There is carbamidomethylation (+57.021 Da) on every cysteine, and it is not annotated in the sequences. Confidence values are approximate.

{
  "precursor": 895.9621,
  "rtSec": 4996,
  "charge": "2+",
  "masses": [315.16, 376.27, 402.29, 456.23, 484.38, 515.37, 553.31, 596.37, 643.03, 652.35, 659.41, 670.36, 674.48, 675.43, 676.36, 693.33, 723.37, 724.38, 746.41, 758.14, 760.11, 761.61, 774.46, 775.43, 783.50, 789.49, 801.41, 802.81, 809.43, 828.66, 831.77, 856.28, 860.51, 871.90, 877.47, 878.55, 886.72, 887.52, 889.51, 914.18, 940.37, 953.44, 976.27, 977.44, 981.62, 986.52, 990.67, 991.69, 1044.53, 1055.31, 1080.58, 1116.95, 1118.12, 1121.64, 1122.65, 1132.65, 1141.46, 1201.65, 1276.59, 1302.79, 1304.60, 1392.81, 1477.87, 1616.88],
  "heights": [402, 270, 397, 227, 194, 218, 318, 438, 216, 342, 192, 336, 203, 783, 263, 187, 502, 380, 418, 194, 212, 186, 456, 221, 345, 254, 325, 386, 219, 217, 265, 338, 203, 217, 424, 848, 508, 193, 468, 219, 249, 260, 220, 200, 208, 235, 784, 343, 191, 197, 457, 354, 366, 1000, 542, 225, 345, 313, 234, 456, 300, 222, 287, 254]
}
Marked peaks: y9+ (1121.64) | y8+ (990.67) | y5+ (675.43) | y9+ iso1 (1122.65) | precursor-H2O++ (886.72) | y7+ (889.51) | y6+ (774.46) | y13++ (746.41) | y3+ (402.29) | b8-H2O+ (783.50) | y8+ iso1 (991.69) | b7-H2O+ (652.35) | b7+ (670.36) | b8+ (801.41) | b6-H2O+ (553.31) | y5+ iso1 (676.36) | b15+ (1616.88) | b12+ (1276.59) | b5+ (456.23) | y12+ (1392.81) | y6+ iso1 (775.43) | y4+ (515.37) | y11-H2O++ (659.41)
Interpretation: SVLVGDVMTDVCLQVR - 99%
Elemental formula: C75H131N21O25S2
Calculated mass: 1789.9066 Da
Precursor error: +1.7 ppm
Intensity explained: 43%
Bonds covered: 11 of 15
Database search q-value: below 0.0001
Observed mass: 1789.910 Da
Residues whose order the peaks leave open: S1-L3, D6-V7, Q14-V15

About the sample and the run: The sample was prepared from Cutibacterium granulosum DSM 20700. Digestion: trypsin. The instrument in this experiment was Orbitrap Fusion Lumos; ions were fragmented by CID. Fragment tolerance: 0.5 m/z.